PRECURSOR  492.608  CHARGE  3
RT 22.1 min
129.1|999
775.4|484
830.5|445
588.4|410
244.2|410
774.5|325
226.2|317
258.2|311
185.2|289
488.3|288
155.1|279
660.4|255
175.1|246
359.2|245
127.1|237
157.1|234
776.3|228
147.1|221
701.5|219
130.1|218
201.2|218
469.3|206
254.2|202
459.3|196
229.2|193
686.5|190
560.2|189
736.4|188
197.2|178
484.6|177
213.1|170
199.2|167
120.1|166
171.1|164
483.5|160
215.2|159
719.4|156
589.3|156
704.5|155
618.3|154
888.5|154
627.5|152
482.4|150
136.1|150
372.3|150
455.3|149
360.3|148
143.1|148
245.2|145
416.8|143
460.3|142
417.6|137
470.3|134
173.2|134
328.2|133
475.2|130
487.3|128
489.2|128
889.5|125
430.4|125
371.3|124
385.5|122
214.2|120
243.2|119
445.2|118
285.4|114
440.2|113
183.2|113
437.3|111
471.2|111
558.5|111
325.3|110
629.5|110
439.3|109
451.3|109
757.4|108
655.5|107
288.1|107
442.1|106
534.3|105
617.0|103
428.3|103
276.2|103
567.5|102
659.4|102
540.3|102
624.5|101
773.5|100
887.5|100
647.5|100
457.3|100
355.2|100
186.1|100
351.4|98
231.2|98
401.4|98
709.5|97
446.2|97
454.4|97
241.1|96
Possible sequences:
1. KLFEEGALESKPK (99%)
Modified residues: none
Explained intensity: 28%
Cleavages seen: 7 of 12
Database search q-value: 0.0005
Neutral mass: 1474.802 Da
Fragment matches: 147.1 (y1 +K), 244.2 (y2 +P), 372.3 (y3 +K), 459.3 (y4 +S), 588.4 (y5 +E), 701.5 (y6 +L), 351.4 (y6++), 258.2 (y7+++ +A), 704.5 (b6), 775.4 (b7 +A), 888.5 (b8 +L), 617.0 (b11++ +ESK), 129.1 (y1-H2O), 226.2 (y2-H2O), 371.3 (b3-H2O), 120.1 (F immonium), 589.3 (y5 isotope), 776.3 (b7 isotope)

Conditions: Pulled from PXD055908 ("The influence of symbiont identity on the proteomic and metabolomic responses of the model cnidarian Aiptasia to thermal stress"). Sampled organism(s): Exaiptasia diaphana. Sample conditions: material: host tissue fraction (symbionts removed). The sample was digested using trypsin. Run on Orbitrap Fusion Lumos, fragmented with HCD. Low-resolution MS/MS; allow 0.5 m/z on fragment masses.